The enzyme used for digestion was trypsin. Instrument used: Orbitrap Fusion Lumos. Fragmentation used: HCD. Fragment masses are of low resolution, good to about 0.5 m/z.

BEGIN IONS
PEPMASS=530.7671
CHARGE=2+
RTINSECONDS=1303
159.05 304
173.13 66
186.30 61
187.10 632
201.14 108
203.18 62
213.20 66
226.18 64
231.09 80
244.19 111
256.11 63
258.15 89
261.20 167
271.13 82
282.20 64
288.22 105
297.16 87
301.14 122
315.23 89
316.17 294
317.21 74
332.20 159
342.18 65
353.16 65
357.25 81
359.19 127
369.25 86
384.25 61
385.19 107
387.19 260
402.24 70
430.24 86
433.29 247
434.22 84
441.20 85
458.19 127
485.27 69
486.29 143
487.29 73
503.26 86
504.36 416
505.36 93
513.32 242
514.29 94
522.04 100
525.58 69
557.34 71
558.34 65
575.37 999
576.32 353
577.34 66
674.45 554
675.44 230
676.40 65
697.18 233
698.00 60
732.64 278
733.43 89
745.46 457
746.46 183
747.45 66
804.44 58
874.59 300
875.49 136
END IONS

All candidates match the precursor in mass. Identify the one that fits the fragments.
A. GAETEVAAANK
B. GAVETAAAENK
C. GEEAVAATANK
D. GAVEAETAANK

Chosen: C (GEEAVAATANK). The number of matched b and y ions is 5 for A, 4 for B, 14 for C and 7 for D.

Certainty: 99%
Interpreted peaks:
* 261.20 = y2
* 332.20 = y3
* 433.29 = y4
* 504.36 = y5
* 575.37 = y6
* 674.45 = y7
* 745.46 = y8
* 874.59 = y9
* 187.10 = b2
* 316.17 = b3
* 387.19 = b4
* 486.29 = b5
* 244.19 = y2-NH3
* 315.23 = y3-NH3
* 369.25 = b4-H2O
* 159.05 = a2
* 288.22 = a3
* 359.19 = a4
* 522.04 = precursor-H2O 2+
* 434.22 = y4 isotope
* 505.36 = y5 isotope
* 576.32 = y6 isotope
* 675.44 = y7 isotope
* 746.46 = y8 isotope
* 875.49 = y9 isotope